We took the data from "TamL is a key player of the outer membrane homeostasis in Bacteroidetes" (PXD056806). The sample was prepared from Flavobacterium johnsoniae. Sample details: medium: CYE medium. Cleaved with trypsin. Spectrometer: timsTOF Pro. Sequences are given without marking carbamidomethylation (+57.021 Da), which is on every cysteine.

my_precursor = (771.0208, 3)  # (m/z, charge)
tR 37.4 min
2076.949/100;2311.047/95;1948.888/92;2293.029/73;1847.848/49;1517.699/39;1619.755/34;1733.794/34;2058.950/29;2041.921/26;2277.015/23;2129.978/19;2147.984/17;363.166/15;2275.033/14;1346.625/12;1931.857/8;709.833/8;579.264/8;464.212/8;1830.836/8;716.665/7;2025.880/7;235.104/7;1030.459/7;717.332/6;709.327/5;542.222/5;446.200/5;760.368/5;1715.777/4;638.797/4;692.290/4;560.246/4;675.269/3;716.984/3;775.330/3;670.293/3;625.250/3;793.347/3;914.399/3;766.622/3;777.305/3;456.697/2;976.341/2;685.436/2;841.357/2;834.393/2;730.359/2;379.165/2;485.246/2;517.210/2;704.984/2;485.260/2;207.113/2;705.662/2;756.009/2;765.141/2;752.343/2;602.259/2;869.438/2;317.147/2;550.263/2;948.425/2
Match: YAQTNNTTAANNQYRDYFR
Posterior probability: 0.99
Modified residues: none; Molecular formula: C99H143N31O34; Mass error: -0.3 ppm; Matched intensity: 67%; Cleavages seen: 10 of 18; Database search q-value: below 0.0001; From protein: Vitellogenin II (SAMN05444388_102518, A0A1M5JG88); Precursor neutral mass: 2310.041 Da
Peak identities: 207.11 a2, 235.10 b2, 317.15 internal-NTT, 363.17 b3, 446.20 b4-H2O, 464.21 b4, 485.25 y3, 560.25 b5-H2O, 675.27 b6-NH3, 709.33 y11^2, 709.83 y11^2 13C, 716.67 y18^3, 775.33 b7-H2O, 793.35 b7, 1346.63 y10, 1619.76 y13, 1715.78 y14-H2O, 1733.79 y14, 1847.85 y15, 1931.86 y16-NH3, 1948.89 y16, 2058.95 y17-H2O, 2076.95 y17, 2129.98 y18-H2O, 2147.98 y18, 2311.05 p